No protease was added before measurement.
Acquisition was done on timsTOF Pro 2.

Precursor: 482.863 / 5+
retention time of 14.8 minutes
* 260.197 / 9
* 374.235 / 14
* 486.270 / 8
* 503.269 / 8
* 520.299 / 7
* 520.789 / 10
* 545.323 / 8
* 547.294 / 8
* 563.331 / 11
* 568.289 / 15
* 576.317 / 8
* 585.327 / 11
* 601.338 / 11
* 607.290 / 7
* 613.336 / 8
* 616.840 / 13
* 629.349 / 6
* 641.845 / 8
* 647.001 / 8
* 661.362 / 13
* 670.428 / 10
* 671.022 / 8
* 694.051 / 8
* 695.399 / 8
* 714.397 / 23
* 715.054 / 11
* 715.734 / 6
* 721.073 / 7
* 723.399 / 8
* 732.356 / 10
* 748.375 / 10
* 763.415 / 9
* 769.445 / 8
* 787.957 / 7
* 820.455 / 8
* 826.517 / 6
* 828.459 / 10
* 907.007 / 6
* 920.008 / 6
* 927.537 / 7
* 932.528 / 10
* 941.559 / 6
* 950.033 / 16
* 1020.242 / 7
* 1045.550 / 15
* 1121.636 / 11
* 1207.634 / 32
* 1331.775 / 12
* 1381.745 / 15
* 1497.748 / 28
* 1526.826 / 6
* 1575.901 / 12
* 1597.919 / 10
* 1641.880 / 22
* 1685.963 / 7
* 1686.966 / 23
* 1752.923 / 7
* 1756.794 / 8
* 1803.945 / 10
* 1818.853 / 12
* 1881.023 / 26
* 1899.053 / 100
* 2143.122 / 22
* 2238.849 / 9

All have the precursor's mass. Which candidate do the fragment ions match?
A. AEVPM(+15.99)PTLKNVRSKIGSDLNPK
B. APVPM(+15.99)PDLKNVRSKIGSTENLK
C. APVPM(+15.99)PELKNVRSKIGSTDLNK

The answer is B, APVPM(+15.99)PDLKNVRSKIGSTENLK. Count the b and y ions that match: 2 for A, 14 for B and 8 for C.

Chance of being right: 0.98
Peak assignments: y(2) 260.20 | y(3) 374.24 | y(4) 503.27 | y(16)+++ 601.34 | y(11)++ 616.84 | y(13)-H2O++ 714.40 | y(19)+++ 715.05 | y(13)++ 723.40 | y(7) 748.38 | y(17)++ 950.03 | y(20)++ 1121.64 | y(12) 1331.78 | y(15) 1686.97 | y(17)-H2O 1881.02 | y(17) 1899.05 | y(19) 2143.12